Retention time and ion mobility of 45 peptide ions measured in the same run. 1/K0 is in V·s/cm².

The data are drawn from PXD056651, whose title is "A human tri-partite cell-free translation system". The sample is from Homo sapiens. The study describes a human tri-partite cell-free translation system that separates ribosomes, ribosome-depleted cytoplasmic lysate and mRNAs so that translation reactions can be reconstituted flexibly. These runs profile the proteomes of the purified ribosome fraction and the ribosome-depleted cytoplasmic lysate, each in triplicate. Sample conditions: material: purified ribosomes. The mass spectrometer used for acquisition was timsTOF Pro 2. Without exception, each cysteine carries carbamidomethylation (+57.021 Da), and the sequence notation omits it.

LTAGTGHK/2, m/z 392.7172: 8.6 min, 1/K0 0.747
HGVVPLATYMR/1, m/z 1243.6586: 55.7 min, 1/K0 1.545
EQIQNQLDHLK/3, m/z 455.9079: 39.3 min, 1/K0 0.741
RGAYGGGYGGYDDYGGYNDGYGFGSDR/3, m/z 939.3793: 59.3 min, 1/K0 0.988
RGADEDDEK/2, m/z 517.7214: 0.9 min, 1/K0 0.794
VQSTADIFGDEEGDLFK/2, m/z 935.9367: 86.6 min, 1/K0 1.137
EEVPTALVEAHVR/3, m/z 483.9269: 56.8 min, 1/K0 0.815
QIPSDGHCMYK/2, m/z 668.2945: 22.1 min, 1/K0 0.933
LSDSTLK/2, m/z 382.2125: 16.3 min, 1/K0 0.726
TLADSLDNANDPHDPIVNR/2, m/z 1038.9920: 55.4 min, 1/K0 1.148
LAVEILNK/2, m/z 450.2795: 57.6 min, 1/K0 0.775
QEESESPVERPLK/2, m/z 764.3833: 23.6 min, 1/K0 1.001
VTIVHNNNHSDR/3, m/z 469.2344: 9.2 min, 1/K0 0.765
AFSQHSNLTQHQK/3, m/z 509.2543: 10.5 min, 1/K0 0.775
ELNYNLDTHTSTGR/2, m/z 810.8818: 36.4 min, 1/K0 1.036
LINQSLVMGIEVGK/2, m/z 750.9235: 76.0 min, 1/K0 1.029
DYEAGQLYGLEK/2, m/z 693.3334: 60.4 min, 1/K0 0.973
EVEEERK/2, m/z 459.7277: 4.7 min, 1/K0 0.775
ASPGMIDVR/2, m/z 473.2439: 39.1 min, 1/K0 0.795
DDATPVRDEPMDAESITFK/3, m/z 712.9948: 65.6 min, 1/K0 0.866
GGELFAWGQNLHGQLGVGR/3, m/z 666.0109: 80.5 min, 1/K0 0.919
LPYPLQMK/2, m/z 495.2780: 65.0 min, 1/K0 0.846
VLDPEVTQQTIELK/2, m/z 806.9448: 69.6 min, 1/K0 1.065
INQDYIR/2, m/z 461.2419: 27.9 min, 1/K0 0.792
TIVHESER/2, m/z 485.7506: 9.5 min, 1/K0 0.838
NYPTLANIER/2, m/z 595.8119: 56.2 min, 1/K0 0.909
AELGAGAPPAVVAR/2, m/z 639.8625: 51.1 min, 1/K0 0.960
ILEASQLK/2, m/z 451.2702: 35.6 min, 1/K0 0.797
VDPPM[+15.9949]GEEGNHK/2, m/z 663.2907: 10.7 min, 1/K0 0.912
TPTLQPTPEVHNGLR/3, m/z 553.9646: 43.8 min, 1/K0 0.857
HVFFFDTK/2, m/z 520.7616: 60.3 min, 1/K0 0.845
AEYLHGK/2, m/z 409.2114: 10.0 min, 1/K0 0.759
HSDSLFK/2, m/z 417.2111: 18.6 min, 1/K0 0.810
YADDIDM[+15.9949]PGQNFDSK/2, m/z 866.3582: 44.0 min, 1/K0 1.046
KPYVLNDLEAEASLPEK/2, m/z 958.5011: 69.8 min, 1/K0 1.147
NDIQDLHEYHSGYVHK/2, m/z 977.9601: 28.9 min, 1/K0 1.136
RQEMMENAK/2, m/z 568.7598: 9.7 min, 1/K0 0.844
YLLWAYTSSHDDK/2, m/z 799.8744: 64.9 min, 1/K0 1.101
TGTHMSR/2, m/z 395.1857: 3.9 min, 1/K0 0.722
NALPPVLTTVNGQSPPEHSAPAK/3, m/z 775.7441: 62.0 min, 1/K0 0.915
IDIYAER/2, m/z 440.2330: 37.4 min, 1/K0 0.770
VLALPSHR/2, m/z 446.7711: 30.0 min, 1/K0 0.814
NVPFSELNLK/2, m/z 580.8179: 71.4 min, 1/K0 0.900
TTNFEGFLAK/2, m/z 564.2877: 65.5 min, 1/K0 0.864
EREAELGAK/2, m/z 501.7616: 10.0 min, 1/K0 0.815